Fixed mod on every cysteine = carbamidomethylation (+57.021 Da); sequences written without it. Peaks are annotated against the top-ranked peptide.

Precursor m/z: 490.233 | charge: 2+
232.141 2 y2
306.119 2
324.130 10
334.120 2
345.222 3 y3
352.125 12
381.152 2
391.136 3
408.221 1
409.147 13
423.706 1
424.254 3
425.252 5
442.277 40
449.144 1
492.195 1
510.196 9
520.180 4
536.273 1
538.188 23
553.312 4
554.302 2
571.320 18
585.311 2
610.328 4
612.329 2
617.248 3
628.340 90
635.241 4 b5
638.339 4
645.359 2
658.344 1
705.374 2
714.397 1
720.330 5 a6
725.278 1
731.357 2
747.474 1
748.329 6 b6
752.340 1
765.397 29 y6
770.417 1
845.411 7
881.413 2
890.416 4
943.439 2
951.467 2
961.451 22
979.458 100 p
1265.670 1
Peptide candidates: {"(+42.01)-GDWSFLGR": "highly likely"}
Mods: acetylation on the N-terminus; Chemical formula: C45H62N12O13; Intensity explained: 32%; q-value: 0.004; Protein match: Gap junction alpha-3 protein (Gja3, Q64448); Species: Mus musculus

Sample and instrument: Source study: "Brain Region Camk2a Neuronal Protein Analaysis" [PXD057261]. Sample from Mus musculus. Sample conditions: extract: BONCAT-labelled protein enrichment (DBCO beads). The peptides come from proteins digested with trypsin. Measured on timsTOF Pro.